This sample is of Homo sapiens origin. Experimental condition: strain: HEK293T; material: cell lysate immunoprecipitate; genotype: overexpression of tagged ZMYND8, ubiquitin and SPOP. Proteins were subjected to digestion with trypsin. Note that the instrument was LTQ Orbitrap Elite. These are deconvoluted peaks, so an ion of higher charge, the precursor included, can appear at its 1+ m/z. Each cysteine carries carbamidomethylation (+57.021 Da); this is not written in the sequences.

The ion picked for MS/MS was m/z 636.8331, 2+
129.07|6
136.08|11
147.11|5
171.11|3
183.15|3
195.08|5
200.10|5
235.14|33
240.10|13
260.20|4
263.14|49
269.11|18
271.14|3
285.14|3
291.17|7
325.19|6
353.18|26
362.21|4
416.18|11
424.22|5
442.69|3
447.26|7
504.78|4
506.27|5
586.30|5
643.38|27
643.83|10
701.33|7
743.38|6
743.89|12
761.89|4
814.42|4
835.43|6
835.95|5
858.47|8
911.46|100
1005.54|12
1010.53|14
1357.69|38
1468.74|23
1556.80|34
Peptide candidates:
1. VYVPLDFYTR: almost certain, 99%
Elemental formula: C62H89N13O16 | Theoretical neutral mass: 1271.6550 Da | Matched intensity: 41% | Bonds covered: 5 of 9 | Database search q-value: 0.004 | Protein match: Serine/arginine-rich splicing factor 10 (SRSF10, O75494) | Position in protein: 39-48 | Taxon: Homo sapiens | Cleavage: one end was not made by the enzyme | Order not fixed by the main ion series: V1-Y2, F7-R10
Matched peaks: {"y7": 911.46, "b2": 263.14, "a2": 235.14, "y8": 1010.53, "immonium Y": 136.08, "y5": 701.33, "y4": 586.30, "b3": 362.21, "y6": 814.42}